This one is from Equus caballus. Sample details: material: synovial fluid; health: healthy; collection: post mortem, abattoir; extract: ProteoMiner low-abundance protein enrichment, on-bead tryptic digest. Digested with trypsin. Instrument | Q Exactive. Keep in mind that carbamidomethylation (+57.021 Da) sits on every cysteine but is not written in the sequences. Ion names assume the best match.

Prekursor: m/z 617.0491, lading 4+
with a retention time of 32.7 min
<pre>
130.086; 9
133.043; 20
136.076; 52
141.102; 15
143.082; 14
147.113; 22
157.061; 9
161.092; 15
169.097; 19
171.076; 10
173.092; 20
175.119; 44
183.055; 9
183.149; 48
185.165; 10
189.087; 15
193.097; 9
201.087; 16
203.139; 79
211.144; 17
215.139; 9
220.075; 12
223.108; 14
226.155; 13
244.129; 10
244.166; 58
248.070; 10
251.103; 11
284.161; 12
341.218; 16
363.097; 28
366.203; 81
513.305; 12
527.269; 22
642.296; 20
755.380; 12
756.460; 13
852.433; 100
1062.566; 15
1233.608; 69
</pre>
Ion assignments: y1 (175.119), y4 (527.269), y5 (642.296), y6 (755.380), y7 (852.433), y9 (1062.566), b2 (189.087), b2-H2O (171.076), b3-H2O (284.161), a2 (161.092), imm(Y) (136.076)
Rank 1: STLQDSHEYSSPAPLPLDQHSR
Reliability: 0.90
Calculated monoisotopic mass: 2464.1619 Da | Precursor error: +2.2 ppm | Bonds covered: 7 of 21 | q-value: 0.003 | From protein: Leupaxin (LPXN, A0A9L0RPQ6) | Protein's organism: Equus caballus | Precursor neutral mass: 2464.167 Da